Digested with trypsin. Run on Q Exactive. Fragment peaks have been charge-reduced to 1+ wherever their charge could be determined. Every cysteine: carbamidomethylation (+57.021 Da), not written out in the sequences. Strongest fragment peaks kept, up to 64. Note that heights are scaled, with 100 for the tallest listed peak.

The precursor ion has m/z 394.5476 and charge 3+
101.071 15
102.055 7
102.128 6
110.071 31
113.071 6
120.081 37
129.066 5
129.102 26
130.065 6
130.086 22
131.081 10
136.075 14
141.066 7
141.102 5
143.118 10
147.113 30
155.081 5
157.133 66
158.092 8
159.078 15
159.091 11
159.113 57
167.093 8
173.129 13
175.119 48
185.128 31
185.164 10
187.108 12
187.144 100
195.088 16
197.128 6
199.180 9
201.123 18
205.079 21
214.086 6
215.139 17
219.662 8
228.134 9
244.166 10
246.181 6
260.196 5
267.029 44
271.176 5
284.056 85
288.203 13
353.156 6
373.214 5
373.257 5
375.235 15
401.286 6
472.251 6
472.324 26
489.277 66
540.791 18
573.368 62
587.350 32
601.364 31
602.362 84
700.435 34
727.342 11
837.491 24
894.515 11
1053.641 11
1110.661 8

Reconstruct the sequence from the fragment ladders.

In neutral form, the 3+ precursor at m/z 394.5476 has a mass of 1180.621 Da.

With water plus a proton (19.018) as the starting point, the y ladder from the C-terminus reads:
y1 175.119: +156.101 = R
y2 288.203: +113.084 = L/I
y3 401.286: +113.083 = L/I
y4 472.324: +71.038 = A
y5 587.350: +115.026 = D
y6 700.435: +113.085 = L/I
y7 837.491: +137.056 = H
y8 894.515: +57.024 = G
What is left from the last y ion to MH+: 287.11 = maybe T + W; order not shown

Together the steps give [287.11 Da]GHLDALLR, with each open stretch written as its mass. L is written for L/I.

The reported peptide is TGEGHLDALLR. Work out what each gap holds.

287.11 Da is TGE, whose residues add up to 287.112.
Calculated mass 1180.620 Da; observed 1180.621 Da.

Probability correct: 0.99
Annotation:
m/z 175.12: y1
m/z 288.20: y2
m/z 401.29: y3
m/z 472.32: y4
m/z 587.35: y5
m/z 700.44: y6
m/z 837.49: y7
m/z 894.52: y8
m/z 540.79: y10(2+)
m/z 159.08: b2
m/z 158.09: y1-17
m/z 271.18: y2-17
m/z 141.07: b2-18
m/z 131.08: a2
m/z 102.06: immonium E
m/z 110.07: immonium H